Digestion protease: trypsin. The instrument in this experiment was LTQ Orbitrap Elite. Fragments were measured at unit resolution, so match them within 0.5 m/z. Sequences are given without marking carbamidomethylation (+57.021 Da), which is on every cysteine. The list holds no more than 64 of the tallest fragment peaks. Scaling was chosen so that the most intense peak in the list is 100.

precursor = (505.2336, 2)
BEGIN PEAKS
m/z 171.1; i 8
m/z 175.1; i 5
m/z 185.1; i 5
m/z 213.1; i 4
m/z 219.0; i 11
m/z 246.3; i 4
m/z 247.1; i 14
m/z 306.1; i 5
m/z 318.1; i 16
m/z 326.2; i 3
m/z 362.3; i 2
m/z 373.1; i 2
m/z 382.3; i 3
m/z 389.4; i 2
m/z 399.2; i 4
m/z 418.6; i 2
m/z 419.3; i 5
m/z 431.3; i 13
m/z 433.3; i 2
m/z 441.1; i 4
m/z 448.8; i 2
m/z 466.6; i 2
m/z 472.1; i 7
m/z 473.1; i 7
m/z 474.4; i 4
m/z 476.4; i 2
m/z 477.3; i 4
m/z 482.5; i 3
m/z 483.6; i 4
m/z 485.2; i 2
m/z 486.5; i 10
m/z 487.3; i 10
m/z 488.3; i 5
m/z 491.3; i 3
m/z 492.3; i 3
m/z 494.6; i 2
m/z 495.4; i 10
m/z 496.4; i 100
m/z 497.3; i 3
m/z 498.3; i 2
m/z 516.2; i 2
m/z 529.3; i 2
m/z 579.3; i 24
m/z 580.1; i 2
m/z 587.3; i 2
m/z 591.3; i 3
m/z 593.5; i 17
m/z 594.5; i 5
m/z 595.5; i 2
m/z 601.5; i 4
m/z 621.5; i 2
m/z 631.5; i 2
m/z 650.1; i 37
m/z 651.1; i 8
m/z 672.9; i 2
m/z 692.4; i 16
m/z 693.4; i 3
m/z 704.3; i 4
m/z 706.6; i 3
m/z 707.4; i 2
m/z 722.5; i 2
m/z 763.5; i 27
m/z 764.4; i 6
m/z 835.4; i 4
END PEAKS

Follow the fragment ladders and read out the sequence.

Since the precursor at m/z 505.2336 has charge 2+, its neutral mass is 1008.453 Da.

y ladder, read from the C-terminal end, beginning with water plus a proton (19.018):
y1 175.1: +156.1 = R
y2 306.1: +131.0 = M
y3 419.3: +113.2 = L/I
y4 579.3: +160.0 = C(+57.02)
y5 692.4: +113.1 = L/I
y6 763.5: +71.1 = A
Subtract the last y ion from the whole peptide (MH+): 246.0 = possibly D + M, or F + V, or M(+15.99) + V (order not shown)

b ladder, starting at 1.007 for a proton, read from the N-terminus:
b2 247.1: +246.1 = possibly D + M, or F + V, or M(+15.99) + V (order not shown)
b3 318.1: +71.0 = A
b4 431.3: +113.2 = L/I
b5 591.3: +160.0 = C(+57.02)
b6 704.3: +113.0 = L/I
b7 835.4: +131.1 = M
Taking water and the last b ion from MH+ leaves 156.0 = R

These steps get as far as [246.1 Da]ALCLMR, leaving the gaps open. Leu and Ile weigh the same, so both are written L.

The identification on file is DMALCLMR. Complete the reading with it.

246.1: DM, 246.067 by calculation
Total: 1008.455 Da calculated, 1008.453 Da from the precursor.

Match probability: 99%
Fragment matches: 175.1 y1, 219.0 a2, 247.1 b2, 306.1 y2, 318.1 b3, 419.3 y3, 431.3 b4, 496.4 parent-H2O²⁺, 579.3 y4, 580.1 y4 13C, 591.3 b5, 692.4 y5, 693.4 y5 13C, 704.3 b6, 763.5 y6, 764.4 y6 13C, 835.4 b7